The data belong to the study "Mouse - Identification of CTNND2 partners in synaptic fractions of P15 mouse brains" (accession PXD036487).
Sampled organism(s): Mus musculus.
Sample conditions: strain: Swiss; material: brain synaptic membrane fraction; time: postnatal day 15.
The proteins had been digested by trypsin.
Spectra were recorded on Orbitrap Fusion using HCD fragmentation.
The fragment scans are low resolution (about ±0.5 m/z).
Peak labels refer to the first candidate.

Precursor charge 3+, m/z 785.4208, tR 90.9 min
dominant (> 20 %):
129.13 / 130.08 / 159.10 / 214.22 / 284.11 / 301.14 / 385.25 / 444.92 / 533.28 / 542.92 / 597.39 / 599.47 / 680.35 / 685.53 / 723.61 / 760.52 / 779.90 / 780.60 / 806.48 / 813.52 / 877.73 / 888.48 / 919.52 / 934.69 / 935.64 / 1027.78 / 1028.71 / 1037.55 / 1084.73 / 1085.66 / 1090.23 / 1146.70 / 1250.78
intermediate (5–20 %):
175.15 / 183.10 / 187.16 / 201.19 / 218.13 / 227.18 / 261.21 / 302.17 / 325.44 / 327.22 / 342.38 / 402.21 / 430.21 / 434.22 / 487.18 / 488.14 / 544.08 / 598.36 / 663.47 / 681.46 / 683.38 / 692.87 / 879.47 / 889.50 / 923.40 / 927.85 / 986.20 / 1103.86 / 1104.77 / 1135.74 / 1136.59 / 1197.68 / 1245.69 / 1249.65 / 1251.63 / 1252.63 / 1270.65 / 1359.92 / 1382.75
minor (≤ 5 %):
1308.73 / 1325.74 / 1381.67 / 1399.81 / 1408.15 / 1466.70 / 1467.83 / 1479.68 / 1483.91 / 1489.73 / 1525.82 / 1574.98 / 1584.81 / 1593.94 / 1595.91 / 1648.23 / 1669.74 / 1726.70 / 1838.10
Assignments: 175.15 is y1 +R; 385.25 is y3 +LP; 597.39 is y5 +PD; 760.52 is y6 +Y; 888.48 is y7 +K; 444.92 is y7^2; 542.92 is y9^2 +PV; 1197.68 is y10 +L; 599.47 is y10^2; 1325.74 is y11 +K; 663.47 is y11^2; 877.73 is y14^2 +EWL; 934.69 is y15^2 +N; 1027.78 is y16^2 +W; 685.53 is y16^3; 723.61 is y17^3 +N; 301.14 is b2 +WN; 487.18 is b3 +W; 1270.65 is b9; 1466.70 is b11 +PV; 879.47 is b13^2 +KY; 927.85 is b14^2 +P; 1308.73 is y11-NH3; 284.11 is b2-NH3; 1084.73 is y17^2 or y9; 159.10 is imm(W); 598.36 is y5 M+1; 889.50 is y7 M+1; 1467.83 is b11 M+1
Rank 1: WNWNEWLKLPVKYPDLPR [secure]
Modified residues: none; Error: +1.4 ppm; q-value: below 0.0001; From protein: Phosphatidylinositol 3-kinase catalytic subunit type 3 (Pik3c3, Q6PF93); Location: 85-102; Species: Mus musculus